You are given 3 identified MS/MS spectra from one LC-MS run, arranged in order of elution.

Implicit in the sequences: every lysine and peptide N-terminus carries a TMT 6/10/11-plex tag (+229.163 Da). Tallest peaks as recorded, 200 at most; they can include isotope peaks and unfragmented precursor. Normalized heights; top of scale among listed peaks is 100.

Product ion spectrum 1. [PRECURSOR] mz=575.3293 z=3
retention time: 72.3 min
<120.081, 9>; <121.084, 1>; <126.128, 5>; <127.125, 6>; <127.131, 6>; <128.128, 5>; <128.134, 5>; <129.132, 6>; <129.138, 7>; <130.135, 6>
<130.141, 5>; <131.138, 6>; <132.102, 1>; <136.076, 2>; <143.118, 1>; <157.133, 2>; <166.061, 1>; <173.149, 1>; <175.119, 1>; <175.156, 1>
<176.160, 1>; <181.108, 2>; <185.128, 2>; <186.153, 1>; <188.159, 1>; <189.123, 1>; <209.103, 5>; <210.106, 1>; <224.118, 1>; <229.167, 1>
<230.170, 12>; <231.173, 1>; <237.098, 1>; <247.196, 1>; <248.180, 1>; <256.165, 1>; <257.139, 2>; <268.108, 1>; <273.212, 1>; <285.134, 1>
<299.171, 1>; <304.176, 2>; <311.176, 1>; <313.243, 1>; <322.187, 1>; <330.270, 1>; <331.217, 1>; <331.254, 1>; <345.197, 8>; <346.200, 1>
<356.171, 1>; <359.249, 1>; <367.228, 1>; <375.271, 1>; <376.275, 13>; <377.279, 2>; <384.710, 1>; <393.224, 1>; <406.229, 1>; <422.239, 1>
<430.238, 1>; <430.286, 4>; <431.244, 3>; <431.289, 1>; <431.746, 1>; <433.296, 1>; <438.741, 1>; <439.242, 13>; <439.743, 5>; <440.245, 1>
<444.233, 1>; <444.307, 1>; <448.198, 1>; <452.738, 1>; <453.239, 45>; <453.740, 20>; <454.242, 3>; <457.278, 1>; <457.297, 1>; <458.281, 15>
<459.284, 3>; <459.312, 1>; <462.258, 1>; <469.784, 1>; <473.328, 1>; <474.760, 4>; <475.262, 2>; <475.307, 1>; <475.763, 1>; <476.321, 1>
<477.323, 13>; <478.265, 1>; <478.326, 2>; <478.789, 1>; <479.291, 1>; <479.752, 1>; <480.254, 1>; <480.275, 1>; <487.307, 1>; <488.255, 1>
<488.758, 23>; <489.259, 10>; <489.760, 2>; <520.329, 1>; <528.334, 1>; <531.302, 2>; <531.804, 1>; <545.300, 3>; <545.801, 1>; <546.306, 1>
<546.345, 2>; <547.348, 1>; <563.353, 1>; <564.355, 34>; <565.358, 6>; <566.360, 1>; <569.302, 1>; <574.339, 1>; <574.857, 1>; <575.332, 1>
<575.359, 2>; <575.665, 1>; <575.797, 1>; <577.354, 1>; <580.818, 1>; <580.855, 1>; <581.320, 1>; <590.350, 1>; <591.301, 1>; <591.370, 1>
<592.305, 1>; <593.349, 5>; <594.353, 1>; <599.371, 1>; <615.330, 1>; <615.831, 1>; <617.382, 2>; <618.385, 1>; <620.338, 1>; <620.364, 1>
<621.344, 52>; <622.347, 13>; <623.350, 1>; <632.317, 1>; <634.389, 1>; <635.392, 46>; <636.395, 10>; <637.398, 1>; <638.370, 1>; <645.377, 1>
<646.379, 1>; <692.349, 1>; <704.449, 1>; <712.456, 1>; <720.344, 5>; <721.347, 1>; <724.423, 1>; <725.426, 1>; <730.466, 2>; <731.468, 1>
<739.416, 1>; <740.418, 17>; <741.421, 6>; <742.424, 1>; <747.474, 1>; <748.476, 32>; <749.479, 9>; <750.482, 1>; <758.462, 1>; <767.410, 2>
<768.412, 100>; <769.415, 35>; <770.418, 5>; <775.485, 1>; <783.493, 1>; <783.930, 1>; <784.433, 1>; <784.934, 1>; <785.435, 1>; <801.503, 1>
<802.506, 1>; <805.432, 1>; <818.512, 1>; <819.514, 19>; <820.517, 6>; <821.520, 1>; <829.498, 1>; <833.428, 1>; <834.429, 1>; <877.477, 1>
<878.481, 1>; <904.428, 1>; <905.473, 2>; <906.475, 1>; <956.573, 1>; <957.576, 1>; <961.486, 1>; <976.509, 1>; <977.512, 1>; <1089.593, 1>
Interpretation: DIYFHALASTK, confident
Cleavages seen: 10 of 10
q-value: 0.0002
Peak identities: y1 (376.275), y2 (477.323), y3 (564.355), y4 (635.392), y5 (748.476), y6 (819.514), y7 (956.573), y7++ (478.789), b1 (345.197), b2 (458.281), b3 (621.344), b4 (768.412), b5 (905.473), b5++ (453.239), b6 (976.509), b6++ (488.758), b7 (1089.593), b7++ (545.300), b8++ (580.818), y1-NH3 (359.249), y2-H2O (459.312), y3-H2O (546.345), y4-H2O (617.382), y5-H2O (730.466), y6-H2O (801.503), y7-H2O++ (469.784), b5-H2O++ (444.233), b6-H2O++ (479.752), b9-H2O++ (615.330), a2 (430.286), a3 (593.349), a4 (740.418), a5 (877.477), parent+++ (575.332), int AL-CO (157.133), int HA-CO (181.108), int AL (185.128), int HA (209.103), int ALA (256.165), int FH-CO (257.139), int FH (285.134), int HAL (322.187), int FHA (356.171), int HALA (393.224), int YFH (448.198), imm F (120.081), imm Y (136.076), intact tag (230.170), reporter (126.128), reporter (127.125), reporter (127.131), reporter (128.128), reporter (128.134), reporter (129.132), reporter (129.138), reporter (130.135), reporter (130.141), reporter (131.138), imm F 13C (121.084), int HA 13C (210.106), intact tag 13C (231.173), b1 13C (346.200), y1 13C (377.279), a2 13C (431.289), b5++ 13C (453.740), b5++ 13C2 (454.242), b2 13C (459.284), y2 13C (478.326), y7++ 13C (479.291), b6-H2O++ 13C (480.254), b6++ 13C (489.259), b6++ 13C2 (489.760), b7++ 13C (545.801), b7++ 13C2 (546.306), y3-H2O 13C (547.348), y3 13C (565.358), y3 13C2 (566.360), parent+++ 13C (575.665), b8++ 13C (581.320), a3 13C (594.353), b9-H2O++ 13C (615.831), y4-H2O 13C (618.385), b3 13C (622.347), b3 13C2 (623.350), y4 13C (636.395), y4 13C2 (637.398), y5-H2O 13C (731.468), a4 13C (741.421), a4 13C2 (742.424), y5 13C (749.479), y5 13C2 (750.482), b4 13C (769.415), b4 13C2 (770.418), y6-H2O 13C (802.506), y6 13C (820.517), y6 13C2 (821.520), a5 13C (878.481), b5 13C (906.475), y7 13C (957.576), b6 13C (977.512)

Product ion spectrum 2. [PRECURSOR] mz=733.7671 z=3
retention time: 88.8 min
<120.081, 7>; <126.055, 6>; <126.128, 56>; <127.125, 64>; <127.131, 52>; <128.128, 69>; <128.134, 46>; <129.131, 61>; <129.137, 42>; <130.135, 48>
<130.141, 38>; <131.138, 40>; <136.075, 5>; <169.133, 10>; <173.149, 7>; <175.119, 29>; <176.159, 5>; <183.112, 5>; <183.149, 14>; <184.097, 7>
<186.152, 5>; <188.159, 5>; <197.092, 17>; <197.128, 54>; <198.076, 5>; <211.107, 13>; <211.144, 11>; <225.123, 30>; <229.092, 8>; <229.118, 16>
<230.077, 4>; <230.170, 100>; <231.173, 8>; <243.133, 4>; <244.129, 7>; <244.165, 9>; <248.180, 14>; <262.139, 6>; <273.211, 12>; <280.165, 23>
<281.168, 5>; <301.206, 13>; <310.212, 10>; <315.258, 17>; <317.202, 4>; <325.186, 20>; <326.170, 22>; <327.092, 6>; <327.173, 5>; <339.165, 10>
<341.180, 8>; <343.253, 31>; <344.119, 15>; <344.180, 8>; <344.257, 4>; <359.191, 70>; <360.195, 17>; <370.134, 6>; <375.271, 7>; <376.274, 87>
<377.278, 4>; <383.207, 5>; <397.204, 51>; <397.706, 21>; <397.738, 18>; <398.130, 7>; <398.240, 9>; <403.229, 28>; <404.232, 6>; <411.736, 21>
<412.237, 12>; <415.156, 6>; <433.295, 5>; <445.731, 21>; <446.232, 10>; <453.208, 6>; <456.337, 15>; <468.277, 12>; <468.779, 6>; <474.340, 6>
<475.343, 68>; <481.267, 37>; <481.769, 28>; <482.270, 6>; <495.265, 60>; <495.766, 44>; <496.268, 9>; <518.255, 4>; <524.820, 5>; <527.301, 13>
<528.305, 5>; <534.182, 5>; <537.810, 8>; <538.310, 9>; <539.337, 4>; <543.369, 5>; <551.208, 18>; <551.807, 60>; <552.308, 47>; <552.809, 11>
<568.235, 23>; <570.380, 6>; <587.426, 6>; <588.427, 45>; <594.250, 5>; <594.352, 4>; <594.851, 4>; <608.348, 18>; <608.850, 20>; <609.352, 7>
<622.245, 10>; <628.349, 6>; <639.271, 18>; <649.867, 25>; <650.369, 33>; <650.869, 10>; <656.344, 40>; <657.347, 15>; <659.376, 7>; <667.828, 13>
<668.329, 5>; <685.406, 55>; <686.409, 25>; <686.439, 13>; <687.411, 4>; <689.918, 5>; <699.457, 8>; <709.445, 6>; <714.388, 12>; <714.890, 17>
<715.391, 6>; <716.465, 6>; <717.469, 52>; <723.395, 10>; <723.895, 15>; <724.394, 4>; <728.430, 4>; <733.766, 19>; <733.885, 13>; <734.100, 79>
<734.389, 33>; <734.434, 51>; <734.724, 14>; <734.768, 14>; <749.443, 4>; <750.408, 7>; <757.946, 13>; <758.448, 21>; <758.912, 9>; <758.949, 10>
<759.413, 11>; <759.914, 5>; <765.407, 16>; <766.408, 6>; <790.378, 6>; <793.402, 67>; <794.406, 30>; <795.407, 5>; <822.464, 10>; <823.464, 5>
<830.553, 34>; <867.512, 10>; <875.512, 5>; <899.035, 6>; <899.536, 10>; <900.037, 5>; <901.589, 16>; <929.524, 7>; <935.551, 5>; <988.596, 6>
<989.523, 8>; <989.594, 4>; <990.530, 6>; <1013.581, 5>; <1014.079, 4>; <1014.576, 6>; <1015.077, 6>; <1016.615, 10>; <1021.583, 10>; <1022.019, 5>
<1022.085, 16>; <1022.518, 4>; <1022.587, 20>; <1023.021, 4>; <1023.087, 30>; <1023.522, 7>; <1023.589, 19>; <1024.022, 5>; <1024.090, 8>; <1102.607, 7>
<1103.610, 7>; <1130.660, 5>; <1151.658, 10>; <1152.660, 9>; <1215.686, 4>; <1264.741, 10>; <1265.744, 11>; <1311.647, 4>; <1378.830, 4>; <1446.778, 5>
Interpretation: LLNDHLLYLKDVER, fairly confident
Cleavages seen: 12 of 13
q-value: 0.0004
Peak identities: y1 (175.119), y3 (403.229), y4 (518.255), y5 (875.512), y6 (988.596), y7 (1151.658), y8 (1264.741), y10++ (757.946), b1 (343.253), b2 (456.337), b3 (570.380), b4 (685.406), b5 (822.464), b5++ (411.736), b6 (935.551), b6++ (468.277), b7++ (524.820), b11++ (899.035), a1 (315.258), parent+++ (733.766), imm Y (136.075), intact tag (230.170), reporter (126.128), reporter (127.125), reporter (127.131), reporter (128.128), reporter (128.134), reporter (129.131), reporter (129.137), reporter (130.135), reporter (130.141), reporter (131.138), intact tag 13C (231.173), b1 13C (344.257), y3 13C (404.232), b5++ 13C (412.237), b6++ 13C (468.779), b4 13C (686.409), b4 13C2 (687.411), y10++ 13C (758.448), y10++ 13C2 (758.949), b5 13C (823.464), b11++ 13C (899.536), b11++ 13C2 (900.037), y6 13C (989.594), y7 13C (1152.660), y8 13C (1265.744)

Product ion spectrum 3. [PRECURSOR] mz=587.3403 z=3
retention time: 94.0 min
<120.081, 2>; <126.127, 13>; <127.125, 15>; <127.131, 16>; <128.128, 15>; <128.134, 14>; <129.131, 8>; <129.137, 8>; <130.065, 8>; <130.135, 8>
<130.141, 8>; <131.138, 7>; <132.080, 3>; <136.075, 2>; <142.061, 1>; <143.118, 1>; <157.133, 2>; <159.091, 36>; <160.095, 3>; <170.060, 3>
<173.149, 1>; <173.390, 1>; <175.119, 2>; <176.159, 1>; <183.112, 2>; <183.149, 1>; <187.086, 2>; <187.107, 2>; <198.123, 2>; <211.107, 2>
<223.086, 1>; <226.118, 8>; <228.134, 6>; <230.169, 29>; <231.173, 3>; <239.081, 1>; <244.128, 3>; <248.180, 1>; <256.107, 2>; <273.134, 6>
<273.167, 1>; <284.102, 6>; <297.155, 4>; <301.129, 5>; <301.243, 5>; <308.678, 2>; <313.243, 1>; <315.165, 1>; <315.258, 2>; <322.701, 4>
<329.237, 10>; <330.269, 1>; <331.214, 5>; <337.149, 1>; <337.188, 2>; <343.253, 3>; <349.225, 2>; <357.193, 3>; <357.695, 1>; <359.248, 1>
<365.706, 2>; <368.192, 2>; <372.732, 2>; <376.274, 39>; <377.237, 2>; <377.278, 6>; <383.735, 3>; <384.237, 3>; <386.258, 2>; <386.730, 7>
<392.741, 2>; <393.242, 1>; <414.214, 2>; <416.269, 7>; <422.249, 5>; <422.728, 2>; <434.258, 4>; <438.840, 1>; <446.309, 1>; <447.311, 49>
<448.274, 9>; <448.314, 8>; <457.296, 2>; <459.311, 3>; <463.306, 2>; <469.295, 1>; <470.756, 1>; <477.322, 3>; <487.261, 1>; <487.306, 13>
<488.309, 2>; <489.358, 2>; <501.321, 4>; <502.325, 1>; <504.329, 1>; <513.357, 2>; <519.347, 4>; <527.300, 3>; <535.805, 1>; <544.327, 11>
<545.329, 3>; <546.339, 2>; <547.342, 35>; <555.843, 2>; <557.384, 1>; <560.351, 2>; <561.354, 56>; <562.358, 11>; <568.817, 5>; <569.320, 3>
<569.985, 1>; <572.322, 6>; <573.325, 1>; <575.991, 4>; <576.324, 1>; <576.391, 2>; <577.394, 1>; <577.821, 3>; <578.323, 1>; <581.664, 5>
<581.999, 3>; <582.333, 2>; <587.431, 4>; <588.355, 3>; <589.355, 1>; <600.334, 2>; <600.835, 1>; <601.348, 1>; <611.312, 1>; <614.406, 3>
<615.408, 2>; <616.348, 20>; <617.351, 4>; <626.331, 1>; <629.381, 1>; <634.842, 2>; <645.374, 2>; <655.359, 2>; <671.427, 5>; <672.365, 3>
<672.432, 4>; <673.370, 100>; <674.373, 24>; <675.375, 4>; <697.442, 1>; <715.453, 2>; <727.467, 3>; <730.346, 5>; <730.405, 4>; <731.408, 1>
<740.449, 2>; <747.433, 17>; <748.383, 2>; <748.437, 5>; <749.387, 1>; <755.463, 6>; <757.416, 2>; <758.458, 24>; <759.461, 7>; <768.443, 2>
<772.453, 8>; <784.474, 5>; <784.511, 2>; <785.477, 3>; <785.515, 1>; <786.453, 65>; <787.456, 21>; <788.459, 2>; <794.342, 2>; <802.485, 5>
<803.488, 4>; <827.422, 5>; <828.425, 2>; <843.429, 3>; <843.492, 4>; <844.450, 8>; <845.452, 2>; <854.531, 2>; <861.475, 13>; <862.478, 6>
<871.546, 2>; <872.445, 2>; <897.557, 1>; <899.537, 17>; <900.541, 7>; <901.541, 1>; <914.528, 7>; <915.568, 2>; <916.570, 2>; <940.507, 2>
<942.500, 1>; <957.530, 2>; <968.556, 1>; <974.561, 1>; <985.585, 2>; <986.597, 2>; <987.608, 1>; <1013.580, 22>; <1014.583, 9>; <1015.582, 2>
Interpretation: VSAEGILNWNAK, confident
Cleavages seen: 11 of 11
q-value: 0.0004
Peak identities: y1 (376.274), y2 (447.311), y3 (561.354), y4 (747.433), y5 (861.475), y6 (974.561), y7++ (544.327), b1 (329.237), b2 (416.269), b3 (487.306), b4 (616.348), b5 (673.370), b6 (786.453), b7 (899.537), b8 (1013.580), y1-NH3 (359.248), y4-NH3 (730.405), y4-NH3++ (365.706), y5-NH3 (844.450), y5-NH3++ (422.728), y6-NH3 (957.530), b3-H2O (469.295), b5-H2O (655.359), b6-H2O (768.443), a1 (301.243), a3 (459.311), a4 (588.355), a5 (645.374), a6 (758.458), a7 (871.546), a8 (985.585), parent-NH3+++ (581.664), int LN (228.134), int NW-CO (273.134), int NW (301.129), int LNW (414.214), int ILNW (527.300), imm W (159.091), intact tag (230.169), reporter (126.127), reporter (127.125), reporter (127.131), reporter (128.128), reporter (128.134), reporter (129.131), reporter (129.137), reporter (130.135), reporter (130.141), reporter (131.138), imm W 13C (160.095), intact tag 13C (231.173), y1 13C (377.278), y2 13C (448.314), b3 13C (488.309), y3 13C (562.358), parent-NH3+++ 13C (581.999), parent-NH3+++ 13C2 (582.333), a4 13C (589.355), b4 13C (617.351), b5 13C (674.373), b5 13C2 (675.375), y4-NH3 13C (731.408), y4 13C (748.437), a6 13C (759.461), b6 13C (787.456), b6 13C2 (788.459), y5-NH3 13C (845.452), y5 13C (862.478), b7 13C (900.541), b7 13C2 (901.541), a8 13C (986.597), a8 13C2 (987.608), b8 13C (1014.583), b8 13C2 (1015.582)

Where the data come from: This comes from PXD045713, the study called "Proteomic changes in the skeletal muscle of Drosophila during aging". organism=Drosophila melanogaster. The sample: run type: fraction series; strain: w1118; material: thorax (skeletal muscle), male; mixed conditions: age 1 week and 8 weeks; fraction: 5. Peptides were produced with trypsin as the protease. Instrument = Orbitrap Fusion; fragmentation = HCD.